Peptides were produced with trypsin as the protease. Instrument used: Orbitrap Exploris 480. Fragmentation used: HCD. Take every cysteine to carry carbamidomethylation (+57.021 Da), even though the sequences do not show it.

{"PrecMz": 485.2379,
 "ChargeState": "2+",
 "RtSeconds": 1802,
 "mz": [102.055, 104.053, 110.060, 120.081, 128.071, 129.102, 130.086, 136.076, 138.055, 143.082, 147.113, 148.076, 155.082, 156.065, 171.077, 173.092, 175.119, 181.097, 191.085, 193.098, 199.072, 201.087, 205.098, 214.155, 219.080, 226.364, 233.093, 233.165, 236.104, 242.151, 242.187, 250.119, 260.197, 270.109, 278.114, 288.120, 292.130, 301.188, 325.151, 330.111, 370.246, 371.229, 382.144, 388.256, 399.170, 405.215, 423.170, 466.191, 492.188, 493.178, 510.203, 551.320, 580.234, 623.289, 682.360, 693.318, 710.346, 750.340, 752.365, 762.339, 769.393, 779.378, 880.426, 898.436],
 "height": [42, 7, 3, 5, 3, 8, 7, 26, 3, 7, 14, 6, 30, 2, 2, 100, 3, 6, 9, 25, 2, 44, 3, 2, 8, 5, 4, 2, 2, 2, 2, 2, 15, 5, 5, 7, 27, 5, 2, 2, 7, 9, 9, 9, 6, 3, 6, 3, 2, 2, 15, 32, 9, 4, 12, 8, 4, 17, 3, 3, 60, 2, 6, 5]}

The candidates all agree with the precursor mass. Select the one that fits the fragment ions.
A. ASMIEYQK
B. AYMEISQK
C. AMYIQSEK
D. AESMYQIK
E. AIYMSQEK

Final answer: D, AESMYQIK. Compare the matched b and y ions: 2 for A, 2 for B, 2 for C, 9 for D and 2 for E.

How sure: 0.99
Fragment assignments: y(1)+ (147.113), y(2)+ (260.197), y(3)+ (388.256), y(4)+ (551.320), y(5)+ (682.360), y(6)+ (769.393), y(7)+ (898.436), b(2)+ (201.087), b(3)+ (288.120), y(1)-H2O+ (129.102), y(1)-NH3+ (130.086), y(2)-H2O+ (242.187), y(3)-H2O+ (370.246), y(3)-NH3+ (371.229), y(6)-NH3+ (752.365), y(7)-H2O+ (880.426), b(3)-H2O+ (270.109), a(2)+ (173.092), SM-CO internal (191.085), QI-CO internal (214.155), SM internal (219.080), QI internal (242.151), YQ internal (292.130), SMY internal (382.144), YQI internal (405.215), MYQ internal (423.170), SMYQ internal (510.203), imm(E) (102.055), imm(M) (104.053), imm(Y) (136.076)